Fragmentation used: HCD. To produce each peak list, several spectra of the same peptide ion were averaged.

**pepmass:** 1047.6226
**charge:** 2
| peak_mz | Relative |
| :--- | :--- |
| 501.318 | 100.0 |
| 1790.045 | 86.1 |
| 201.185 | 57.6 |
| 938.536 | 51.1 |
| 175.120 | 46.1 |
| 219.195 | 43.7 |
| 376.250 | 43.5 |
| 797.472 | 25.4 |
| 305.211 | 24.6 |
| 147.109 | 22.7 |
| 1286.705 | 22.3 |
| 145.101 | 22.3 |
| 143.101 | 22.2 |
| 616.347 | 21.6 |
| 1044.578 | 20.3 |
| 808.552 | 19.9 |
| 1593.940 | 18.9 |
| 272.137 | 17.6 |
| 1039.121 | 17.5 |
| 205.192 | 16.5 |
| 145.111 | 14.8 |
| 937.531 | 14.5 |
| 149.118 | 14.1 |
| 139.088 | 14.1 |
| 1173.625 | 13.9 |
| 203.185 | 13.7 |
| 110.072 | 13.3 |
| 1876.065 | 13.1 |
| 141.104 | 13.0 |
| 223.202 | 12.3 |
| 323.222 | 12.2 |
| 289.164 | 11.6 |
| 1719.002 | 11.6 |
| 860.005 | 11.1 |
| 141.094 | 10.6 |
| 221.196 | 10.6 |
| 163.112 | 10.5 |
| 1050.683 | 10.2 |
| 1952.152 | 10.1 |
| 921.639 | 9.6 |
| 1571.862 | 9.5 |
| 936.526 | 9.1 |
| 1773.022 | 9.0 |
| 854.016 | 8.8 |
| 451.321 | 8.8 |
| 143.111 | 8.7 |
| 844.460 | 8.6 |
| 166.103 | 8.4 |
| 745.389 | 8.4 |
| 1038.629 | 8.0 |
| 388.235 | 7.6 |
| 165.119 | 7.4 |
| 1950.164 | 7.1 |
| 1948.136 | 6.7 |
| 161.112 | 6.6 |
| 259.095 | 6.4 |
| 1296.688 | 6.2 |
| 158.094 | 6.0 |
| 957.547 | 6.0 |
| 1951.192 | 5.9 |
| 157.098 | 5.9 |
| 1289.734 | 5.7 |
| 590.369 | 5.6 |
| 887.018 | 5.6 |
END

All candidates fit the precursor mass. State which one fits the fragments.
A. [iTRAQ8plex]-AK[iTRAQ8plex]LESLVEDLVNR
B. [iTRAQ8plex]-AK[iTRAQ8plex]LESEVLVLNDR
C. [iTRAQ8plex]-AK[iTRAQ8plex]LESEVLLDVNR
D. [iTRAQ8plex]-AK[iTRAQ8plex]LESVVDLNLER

Best fit: A
For the b and y ions, the match counts are 20 for A, 12 for B, 15 for C and 11 for D.

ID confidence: 99%
What each peak is:
175.120,y1
289.164,y2
388.235,y3
501.318,y4
616.347,y5
745.389,y6
844.460,y7
957.547,y8
1044.578,y9
1173.625,y10
1286.705,y11
1719.002,y12
860.005,y12²⁺
376.250,b1
808.552,b2
921.639,b3
1050.683,b4
1593.940,b9
797.472,b9²⁺
854.016,b10²⁺
158.094,y1-NH3
272.137,y2-NH3
1038.629,precursor-H2O²⁺
1039.121,precursor-NH3²⁺
305.211,intact tag